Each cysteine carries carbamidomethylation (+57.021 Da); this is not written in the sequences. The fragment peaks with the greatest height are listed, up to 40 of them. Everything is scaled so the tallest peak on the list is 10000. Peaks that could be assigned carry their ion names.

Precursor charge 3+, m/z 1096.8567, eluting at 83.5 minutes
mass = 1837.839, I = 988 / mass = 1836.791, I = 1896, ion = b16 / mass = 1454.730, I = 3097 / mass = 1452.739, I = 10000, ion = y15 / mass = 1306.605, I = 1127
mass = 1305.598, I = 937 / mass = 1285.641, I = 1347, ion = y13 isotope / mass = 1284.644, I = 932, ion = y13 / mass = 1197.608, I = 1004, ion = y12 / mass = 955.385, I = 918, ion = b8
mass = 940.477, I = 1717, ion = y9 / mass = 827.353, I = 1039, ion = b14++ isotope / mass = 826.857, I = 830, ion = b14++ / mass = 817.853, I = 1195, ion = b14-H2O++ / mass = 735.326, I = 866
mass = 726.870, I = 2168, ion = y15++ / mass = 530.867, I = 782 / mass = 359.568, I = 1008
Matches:
  YGENPHQEATFYQSALPASGSIASAEQLHGK (tentative)

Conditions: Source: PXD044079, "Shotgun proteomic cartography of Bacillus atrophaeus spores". Sample from Bacillus atrophaeus ATCC 9372. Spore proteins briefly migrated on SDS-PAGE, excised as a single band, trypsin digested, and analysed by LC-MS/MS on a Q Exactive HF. Sample conditions: strain: ATCC 9372; material: spores; extract: SDS-PAGE single band, trypsin digest. Proteins were digested with trypsin. MS used: Q Exactive HF.